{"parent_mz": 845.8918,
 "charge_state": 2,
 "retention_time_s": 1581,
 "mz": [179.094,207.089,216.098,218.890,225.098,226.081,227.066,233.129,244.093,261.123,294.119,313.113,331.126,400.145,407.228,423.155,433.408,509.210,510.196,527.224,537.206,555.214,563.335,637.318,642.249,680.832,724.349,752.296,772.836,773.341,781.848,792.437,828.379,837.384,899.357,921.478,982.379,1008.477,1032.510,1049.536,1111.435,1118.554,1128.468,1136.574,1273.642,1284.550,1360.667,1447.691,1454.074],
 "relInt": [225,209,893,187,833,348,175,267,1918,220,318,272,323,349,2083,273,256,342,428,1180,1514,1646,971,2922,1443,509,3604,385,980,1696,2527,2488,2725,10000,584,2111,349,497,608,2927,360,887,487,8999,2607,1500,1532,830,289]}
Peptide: NESSHSQETQRPYK (very high, 99%)
PTMs: none
Share of listed intensity explained: 88%
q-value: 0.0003
Precursor neutral mass: 1689.769 Da
Order taken from the database: N1-E2, T9-Q10, P12-Y13
Identified fragments:
parent-NH3 2+	837.384
y9	1136.574
y12 2+	724.349
y8	1049.536
y10 2+	637.318
y10	1273.642
y6	792.437
y7	921.478
y3	407.228
b2	244.093
b13 2+ isotope	773.341
b5	555.214
y11	1360.667
b5-H2O	537.206
b11	1284.550
b6	642.249
a5	527.224
b13 2+	772.836
y4	563.335
a2	216.098
y9-H2O	1118.554
int. SH	225.098
y12	1447.691
y8-NH3	1032.510
b8	899.357
y11 2+	680.832
b10	1128.468
b7-H2O	752.296
b10-NH3	1111.435
b4-H2O	400.145
b9-H2O	982.379
b2-H2O	226.081
b3	331.126
b3-H2O	313.113
int. PY-CO	233.129
int. PY	261.123
int. SH-H2O	207.089
b2-NH3	227.066

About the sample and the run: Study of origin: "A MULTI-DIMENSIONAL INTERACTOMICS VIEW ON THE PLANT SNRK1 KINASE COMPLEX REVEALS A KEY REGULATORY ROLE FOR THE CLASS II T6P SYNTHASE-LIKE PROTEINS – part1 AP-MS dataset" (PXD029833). The sample under study is from Arabidopsis thaliana. The study maps the protein interaction landscape of the plant SnRK1 kinase complex in Arabidopsis. This part holds affinity purification–mass spectrometry runs of GSrhino-tagged SnRK1 subunits and interactors, expressed in cell cultures or seedlings, with some experiments using DSP cross-linking or digitonin. Proteins were cut into peptides with trypsin.